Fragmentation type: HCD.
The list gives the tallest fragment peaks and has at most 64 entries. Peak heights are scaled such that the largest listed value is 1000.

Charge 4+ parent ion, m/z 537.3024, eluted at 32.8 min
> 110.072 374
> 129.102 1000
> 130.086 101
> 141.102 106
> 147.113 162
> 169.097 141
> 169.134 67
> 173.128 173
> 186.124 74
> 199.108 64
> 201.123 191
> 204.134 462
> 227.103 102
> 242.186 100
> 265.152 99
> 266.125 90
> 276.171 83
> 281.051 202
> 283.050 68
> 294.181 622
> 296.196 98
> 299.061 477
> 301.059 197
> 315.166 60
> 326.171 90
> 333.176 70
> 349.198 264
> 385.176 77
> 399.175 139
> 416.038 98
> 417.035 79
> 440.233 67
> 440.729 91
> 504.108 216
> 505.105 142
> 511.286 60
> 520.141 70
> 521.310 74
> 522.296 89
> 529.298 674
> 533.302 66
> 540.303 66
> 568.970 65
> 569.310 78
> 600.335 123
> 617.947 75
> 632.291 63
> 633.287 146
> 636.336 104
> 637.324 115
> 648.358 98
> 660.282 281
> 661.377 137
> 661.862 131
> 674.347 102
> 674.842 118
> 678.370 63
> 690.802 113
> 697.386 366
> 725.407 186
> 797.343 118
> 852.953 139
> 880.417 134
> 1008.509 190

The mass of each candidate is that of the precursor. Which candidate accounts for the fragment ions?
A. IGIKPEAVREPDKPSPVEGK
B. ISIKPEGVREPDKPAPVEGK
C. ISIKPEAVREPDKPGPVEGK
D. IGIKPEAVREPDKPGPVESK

The answer is B, ISIKPEGVREPDKPAPVEGK.

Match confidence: 99%
Peak labels: 147.113 y1, 204.134 y2, 333.176 y3, 529.298 y5, 265.152 y5++, 600.335 y6, 697.386 y7, 349.198 y7++, 661.862 y12++, 852.953 y16++, 568.970 y16+++, 678.370 y19+++, 201.123 b2, 648.358 b18+++, 129.102 y1-H2O, 130.086 y1-NH3, 186.124 y2-H2O, 315.166 y3-H2O, 511.286 y5-H2O, 296.196 b3-H2O, 173.128 a2, 326.171 internal-PVE